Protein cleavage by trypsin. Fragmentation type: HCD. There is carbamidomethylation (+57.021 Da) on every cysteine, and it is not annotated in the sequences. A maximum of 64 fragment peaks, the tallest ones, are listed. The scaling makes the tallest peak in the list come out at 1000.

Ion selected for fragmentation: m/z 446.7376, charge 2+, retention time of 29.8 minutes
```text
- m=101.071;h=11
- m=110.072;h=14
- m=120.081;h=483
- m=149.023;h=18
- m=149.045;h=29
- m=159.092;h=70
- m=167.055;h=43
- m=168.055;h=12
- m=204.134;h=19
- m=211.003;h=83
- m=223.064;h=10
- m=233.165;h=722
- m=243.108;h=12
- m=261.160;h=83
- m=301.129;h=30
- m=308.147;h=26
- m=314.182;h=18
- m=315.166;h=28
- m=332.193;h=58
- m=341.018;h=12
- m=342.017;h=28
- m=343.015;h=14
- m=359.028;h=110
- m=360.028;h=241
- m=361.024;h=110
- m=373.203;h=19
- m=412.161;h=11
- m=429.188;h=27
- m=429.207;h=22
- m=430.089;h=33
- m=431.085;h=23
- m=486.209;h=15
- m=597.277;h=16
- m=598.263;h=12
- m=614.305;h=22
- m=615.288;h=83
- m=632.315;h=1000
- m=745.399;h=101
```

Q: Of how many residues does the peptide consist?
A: A total of 7 residues.

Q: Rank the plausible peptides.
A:
1. FIWNQGK (high)

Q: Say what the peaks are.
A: 101.071: imm Q, 120.081: imm F, 159.092: imm W, 204.134: y2, 233.165: a2, 243.108: int(NQ), 261.160: b2, 301.129: int(WN), 308.147: y5-NH3++, 314.182: y3-H2O, 315.166: y3-NH3, 332.193: y3, 373.203: y6++, 429.188: int(WNQ), 429.207: y4-NH3, 486.209: int(WNQG), 615.288: y5-NH3, 632.315: y5, 745.399: y6